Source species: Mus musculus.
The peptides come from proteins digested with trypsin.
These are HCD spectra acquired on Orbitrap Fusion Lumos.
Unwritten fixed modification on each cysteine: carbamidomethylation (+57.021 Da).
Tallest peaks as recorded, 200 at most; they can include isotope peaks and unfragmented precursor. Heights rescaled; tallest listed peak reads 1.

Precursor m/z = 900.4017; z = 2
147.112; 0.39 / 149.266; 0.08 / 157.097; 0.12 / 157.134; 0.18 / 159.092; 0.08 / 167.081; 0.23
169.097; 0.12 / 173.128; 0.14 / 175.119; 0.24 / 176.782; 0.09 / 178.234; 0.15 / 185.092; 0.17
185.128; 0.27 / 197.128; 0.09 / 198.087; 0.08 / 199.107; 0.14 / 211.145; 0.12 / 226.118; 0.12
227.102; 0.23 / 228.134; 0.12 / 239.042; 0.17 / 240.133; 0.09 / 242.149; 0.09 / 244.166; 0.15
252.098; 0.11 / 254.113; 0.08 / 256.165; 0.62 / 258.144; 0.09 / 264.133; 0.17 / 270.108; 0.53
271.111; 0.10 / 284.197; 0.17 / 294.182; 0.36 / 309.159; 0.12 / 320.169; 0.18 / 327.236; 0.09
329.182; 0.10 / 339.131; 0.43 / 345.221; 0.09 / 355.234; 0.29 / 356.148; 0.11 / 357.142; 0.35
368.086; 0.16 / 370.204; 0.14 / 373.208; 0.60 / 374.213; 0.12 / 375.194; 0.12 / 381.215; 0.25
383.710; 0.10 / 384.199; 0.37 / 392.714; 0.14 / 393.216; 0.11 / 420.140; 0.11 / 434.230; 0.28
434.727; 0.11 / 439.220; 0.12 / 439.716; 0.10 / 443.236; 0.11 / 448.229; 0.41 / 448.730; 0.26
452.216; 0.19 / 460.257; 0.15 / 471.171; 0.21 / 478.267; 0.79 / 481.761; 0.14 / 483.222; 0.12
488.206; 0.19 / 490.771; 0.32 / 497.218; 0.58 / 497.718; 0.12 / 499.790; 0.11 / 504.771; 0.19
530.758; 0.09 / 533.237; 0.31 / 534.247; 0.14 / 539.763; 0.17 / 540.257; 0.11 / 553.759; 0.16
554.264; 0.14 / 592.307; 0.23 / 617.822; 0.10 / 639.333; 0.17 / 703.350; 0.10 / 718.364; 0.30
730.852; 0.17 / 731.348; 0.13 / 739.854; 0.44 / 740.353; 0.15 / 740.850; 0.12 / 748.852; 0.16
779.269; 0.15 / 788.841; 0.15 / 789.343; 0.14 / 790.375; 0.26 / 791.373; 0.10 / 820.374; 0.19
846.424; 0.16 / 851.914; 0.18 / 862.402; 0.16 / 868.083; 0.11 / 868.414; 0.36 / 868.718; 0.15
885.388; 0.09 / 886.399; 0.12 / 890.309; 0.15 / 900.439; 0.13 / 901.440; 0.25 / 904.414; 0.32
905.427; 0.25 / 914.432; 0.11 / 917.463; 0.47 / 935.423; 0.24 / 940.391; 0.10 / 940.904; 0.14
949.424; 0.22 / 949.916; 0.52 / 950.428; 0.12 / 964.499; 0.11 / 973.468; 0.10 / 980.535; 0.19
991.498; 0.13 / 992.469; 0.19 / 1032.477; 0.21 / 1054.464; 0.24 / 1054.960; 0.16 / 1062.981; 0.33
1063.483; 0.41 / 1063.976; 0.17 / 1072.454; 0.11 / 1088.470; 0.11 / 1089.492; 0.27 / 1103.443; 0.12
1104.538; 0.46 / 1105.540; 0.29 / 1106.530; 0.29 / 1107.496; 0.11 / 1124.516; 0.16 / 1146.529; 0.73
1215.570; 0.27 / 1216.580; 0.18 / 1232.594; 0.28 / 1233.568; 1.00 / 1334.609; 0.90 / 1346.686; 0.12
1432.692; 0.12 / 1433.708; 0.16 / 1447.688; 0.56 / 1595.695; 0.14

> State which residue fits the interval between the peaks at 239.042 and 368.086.
The distance between the peaks is 129.044, which fits the residue mass of glutamate (E), 129.043.

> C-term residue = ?
Residue: lysine (K).

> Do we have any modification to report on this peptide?
Affirmative: phosphorylation on S1.

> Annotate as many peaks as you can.
y1 147.112
b2 239.042
y2-H2O 258.144
b3-H3PO4 270.108
b3-H3PO4+i 271.111
b4-H3PO4 357.142
b3 368.086
y3 373.208
y3+i 374.213
y4 533.237
y6 703.350
y7 790.375
y7+i 791.373
y8-H2O 886.399
y8 904.414
y10 1104.538
y10+i 1105.540
y11-NH3 1215.570
y11-NH3+i 1216.580
y11 1232.594
y13 1432.692

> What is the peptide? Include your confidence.
S(+79.97)AESLQSLNSGLCPEK
ID confidence: high, 99%
Other candidates: none found

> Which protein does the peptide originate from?
Prickle-like protein 1 (Prickle1, Q3U5C7), residues 592 to 607.

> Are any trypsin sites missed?
Zero missed sites.